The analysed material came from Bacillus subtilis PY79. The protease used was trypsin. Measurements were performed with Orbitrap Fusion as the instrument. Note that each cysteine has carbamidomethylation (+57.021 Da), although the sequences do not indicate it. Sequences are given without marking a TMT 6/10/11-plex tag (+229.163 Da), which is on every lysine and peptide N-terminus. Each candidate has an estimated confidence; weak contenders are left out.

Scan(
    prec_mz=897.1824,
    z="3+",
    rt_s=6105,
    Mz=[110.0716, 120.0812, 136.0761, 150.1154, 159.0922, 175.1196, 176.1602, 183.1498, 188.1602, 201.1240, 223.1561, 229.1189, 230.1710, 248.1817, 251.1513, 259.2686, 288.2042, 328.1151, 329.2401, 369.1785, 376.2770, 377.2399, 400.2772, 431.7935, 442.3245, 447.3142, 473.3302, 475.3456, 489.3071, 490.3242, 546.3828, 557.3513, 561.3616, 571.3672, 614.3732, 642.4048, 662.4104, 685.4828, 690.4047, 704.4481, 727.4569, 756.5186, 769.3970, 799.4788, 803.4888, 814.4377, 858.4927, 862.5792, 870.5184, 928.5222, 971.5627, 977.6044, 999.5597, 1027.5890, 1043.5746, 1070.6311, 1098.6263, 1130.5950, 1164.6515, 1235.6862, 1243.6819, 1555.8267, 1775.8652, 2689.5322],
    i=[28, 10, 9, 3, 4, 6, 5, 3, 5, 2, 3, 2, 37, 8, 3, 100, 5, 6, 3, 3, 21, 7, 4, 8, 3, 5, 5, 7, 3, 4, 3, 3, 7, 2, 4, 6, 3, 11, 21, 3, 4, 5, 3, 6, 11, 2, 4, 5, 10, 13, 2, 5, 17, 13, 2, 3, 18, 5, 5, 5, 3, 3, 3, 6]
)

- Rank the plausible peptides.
  FIAEIPDDLLENLN[+0.9840]EKK
ID confidence: 99%

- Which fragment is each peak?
  230.1710,tag ion
690.4047,b4
376.2770,y1
803.4888,b5
120.0812,immonium F
431.7935,y3++
377.2399,b1
561.3616,b3
328.1151,int. PDD
2689.5322,parent
1130.5950,b8
862.5792,y3
977.6044,y4
490.3242,b2
489.3071,y4++
662.4104,a4
1243.6819,b9

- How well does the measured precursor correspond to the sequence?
  The calculated m/z is 897.1804, so the error is +2.2 ppm.